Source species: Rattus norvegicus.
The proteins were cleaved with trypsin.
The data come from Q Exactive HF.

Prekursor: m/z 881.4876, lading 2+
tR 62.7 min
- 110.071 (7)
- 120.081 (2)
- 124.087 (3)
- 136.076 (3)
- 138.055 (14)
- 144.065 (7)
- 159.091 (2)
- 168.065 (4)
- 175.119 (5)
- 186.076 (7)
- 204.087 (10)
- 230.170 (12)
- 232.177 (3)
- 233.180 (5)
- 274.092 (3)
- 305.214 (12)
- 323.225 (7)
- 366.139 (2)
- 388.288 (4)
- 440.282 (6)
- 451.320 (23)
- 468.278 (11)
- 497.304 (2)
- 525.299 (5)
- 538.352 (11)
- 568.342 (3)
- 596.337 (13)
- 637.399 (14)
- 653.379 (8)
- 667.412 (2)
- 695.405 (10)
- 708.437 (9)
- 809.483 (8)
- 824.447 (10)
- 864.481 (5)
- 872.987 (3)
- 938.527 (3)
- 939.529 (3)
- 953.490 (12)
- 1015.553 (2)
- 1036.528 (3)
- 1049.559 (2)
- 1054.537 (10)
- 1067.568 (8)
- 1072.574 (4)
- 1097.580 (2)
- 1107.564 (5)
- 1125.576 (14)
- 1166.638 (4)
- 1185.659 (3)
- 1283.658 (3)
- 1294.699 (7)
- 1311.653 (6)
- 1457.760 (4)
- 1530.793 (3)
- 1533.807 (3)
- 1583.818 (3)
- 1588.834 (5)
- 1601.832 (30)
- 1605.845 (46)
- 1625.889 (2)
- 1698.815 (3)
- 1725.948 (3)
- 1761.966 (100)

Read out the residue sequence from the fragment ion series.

The precursor at m/z 881.4876 with charge 2+ has a neutral mass of 1760.961 Da.

y ladder, starting at 19.018 for water plus a proton, read from the C-terminus:
y1 451.320: +432.302 = K(+304.21)
y2 637.399: +186.079 = W
y3 708.437: +71.038 = A
y4 809.483: +101.046 = T
y5 938.527: +129.044 = E
y6 1067.568: +129.041 = E
y7 1166.638: +99.070 = V
y? 1294.699: +128.061 = a gap that could be Q, or A + G
Step from the final y ion to the whole peptide (MH+): 467.27 = Y with the terminal +304.21

Series: b; read from: N-terminus; start: a proton (1.007):
b1 468.278: +467.271 = Y with the terminal +304.21
b2 525.299: +57.021 = G
b3 596.337: +71.038 = A
b4 695.405: +99.068 = V
b5 824.447: +129.042 = E
b6 953.490: +129.043 = E
b7 1054.537: +101.047 = T
b8 1125.576: +71.039 = A
b9 1311.653: +186.077 = W
Whole peptide (MH+, less water) minus the last b ion: 432.30 = K(+304.21)

The peptide in the match is (+304.21)-YGAVEETAWK(+304.21), at 1760.959 Da by calculation.

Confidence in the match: 99%
Fragment ions:
y1 +K(+304.21) 451.32
y2 +W 637.40
y3 +A 708.44
y4 +T 809.48
y5 +E 938.53
y6 +E 1067.57
y7 +V 1166.64
y9 +GA 1294.70
b1 +(+304.21)-Y 468.28
b2 +G 525.30
b3 +A 596.34
b4 +V 695.41
b5 +E 824.45
b6 +E 953.49
b7 +T 1054.54
b8 +A 1125.58
b9 +W 1311.65
y6-H2O 1049.56
b7-H2O 1036.53
b8-H2O 1107.56
a1 440.28
a2 497.30
a3 568.34
a4 667.41
a8 1097.58
a9 1283.66
parent 1761.97
immonium Y 136.08
immonium W 159.09
whole tag 305.21
y5 isotope 939.53